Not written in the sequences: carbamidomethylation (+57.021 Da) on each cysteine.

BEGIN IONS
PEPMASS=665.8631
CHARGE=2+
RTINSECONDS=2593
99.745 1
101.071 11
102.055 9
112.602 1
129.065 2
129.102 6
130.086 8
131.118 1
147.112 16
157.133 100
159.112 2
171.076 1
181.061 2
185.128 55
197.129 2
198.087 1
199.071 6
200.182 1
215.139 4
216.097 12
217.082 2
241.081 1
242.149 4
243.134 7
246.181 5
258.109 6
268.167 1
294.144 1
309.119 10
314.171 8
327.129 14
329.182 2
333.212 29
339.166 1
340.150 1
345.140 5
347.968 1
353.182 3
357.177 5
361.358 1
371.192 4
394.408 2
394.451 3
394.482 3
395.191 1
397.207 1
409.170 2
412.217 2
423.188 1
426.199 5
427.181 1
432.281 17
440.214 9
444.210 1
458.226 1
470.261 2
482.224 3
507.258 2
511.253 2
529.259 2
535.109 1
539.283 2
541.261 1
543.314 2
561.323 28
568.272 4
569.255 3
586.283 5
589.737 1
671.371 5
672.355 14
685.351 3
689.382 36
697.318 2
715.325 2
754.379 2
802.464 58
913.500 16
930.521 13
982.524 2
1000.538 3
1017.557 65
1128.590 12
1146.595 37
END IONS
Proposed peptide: ALESQLQEVSVK
Conf.: 99%
Other contenders: none
Mods: none; Cleavages seen: 10 of 11; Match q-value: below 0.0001; Precursor neutral mass: 1329.712 Da
Labelled peaks: 101.071 -> immonium Q, 102.055 -> immonium E, 129.102 -> y1-H2O, 130.086 -> y1-NH3, 147.112 -> y1, 157.133 -> a2, 185.128 -> b2, 198.087 -> int SQ-H2O, 199.071 -> int ES-H2O, 215.139 -> int LE-CO, 216.097 -> int SQ, 217.082 -> int ES, 242.149 -> int QL, 243.134 -> int LE, 246.181 -> y2, 258.109 -> int QE, 314.171 -> b3, 327.129 -> int ESQ-H2O, 329.182 -> int SQL, 333.212 -> y3, 339.166 -> int QEV-H2O, 345.140 -> int ESQ, 353.182 -> int LQE-H2O, 357.177 -> int QEV, 371.192 -> int LQE, 432.281 -> y4, 444.210 -> int QEVS, 458.226 -> int LESQ, 470.261 -> int LQEV, 511.253 -> b5-H2O, 529.259 -> b5, 543.314 -> y5-H2O, 561.323 -> y5, 671.371 -> y6-H2O, 672.355 -> y6-NH3, 689.382 -> y6, 802.464 -> y7, 913.500 -> y8-NH3, 930.521 -> y8, 1000.538 -> y9-NH3, 1017.557 -> y9, 1128.590 -> y10-H2O, 1146.595 -> y10

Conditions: Species sampled: Schistosoma mansoni. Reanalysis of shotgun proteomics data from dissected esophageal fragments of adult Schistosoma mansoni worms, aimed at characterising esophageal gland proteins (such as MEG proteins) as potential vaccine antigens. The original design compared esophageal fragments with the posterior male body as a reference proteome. The protease used was trypsin. Mass spectrometer used: Q Exactive HF.